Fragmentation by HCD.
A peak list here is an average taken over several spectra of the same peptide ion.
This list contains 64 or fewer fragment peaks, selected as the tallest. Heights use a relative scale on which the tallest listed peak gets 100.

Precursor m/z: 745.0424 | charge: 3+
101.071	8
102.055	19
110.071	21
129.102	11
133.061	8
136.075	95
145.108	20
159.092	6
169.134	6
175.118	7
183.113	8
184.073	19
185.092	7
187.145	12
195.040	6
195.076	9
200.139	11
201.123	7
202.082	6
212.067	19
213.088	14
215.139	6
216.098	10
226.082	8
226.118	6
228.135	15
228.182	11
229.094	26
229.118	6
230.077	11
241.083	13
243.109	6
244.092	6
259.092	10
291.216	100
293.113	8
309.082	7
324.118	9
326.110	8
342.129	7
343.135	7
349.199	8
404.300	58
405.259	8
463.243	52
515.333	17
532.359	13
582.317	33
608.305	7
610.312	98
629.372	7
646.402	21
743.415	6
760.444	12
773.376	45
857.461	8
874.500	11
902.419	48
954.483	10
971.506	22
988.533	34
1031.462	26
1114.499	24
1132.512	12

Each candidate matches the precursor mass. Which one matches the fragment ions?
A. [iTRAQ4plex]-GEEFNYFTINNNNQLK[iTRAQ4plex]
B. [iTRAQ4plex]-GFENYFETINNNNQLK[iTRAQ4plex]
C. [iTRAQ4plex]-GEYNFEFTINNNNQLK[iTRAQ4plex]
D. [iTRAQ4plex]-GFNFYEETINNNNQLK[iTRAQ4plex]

D = [iTRAQ4plex]-GFNFYEETINNNNQLK[iTRAQ4plex]. Matched b and y ions stand at 9 for A, 11 for B, 9 for C and 13 for D.

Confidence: 99%
Annotation:
y1 291.22
b4 610.31
imm Y 136.08
y2 404.30
b3 463.24
b6 902.42
b5 773.38
y7 988.53
a4 582.32
internal-NN 229.09
b7 1031.46
b8-H2O 1114.50
y7-NH3 971.51
y4 646.40
cleaved tag 145.11
imm E 102.06
y3-NH3 515.33
internal-IN 228.14
y3 532.36
internal-EE-H2O 241.08
b8 1132.51
y5 760.44
internal-TI-CO 187.15
internal-IN-CO 200.14
internal-EE 259.09
internal-YE 293.11
y6-NH3 857.46
imm Q 101.07
b2 349.20
internal-NNN 343.14
y4-NH3 629.37
internal-TI 215.14
internal-NQ 243.11
y5-NH3 743.42